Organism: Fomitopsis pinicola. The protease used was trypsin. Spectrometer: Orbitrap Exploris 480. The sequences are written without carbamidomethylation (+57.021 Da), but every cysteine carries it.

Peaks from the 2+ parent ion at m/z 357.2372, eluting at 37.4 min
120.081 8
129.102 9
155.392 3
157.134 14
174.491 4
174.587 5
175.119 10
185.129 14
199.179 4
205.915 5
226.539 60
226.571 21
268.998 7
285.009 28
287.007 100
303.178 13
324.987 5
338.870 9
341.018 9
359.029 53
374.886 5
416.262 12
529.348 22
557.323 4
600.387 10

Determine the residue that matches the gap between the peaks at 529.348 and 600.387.
The difference is 71.039, which corresponds to alanine (A), residue mass 71.037.

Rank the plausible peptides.
LALIGAR
Estimated probability: 0.98

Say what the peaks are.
{"y1": 175.119, "y3": 303.178, "y4": 416.262, "y5": 529.348, "y6": 600.387, "b2": 185.129, "a2": 157.134}

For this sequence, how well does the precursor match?
The calculated value is m/z 357.2371, and the resulting error is +0.4 ppm.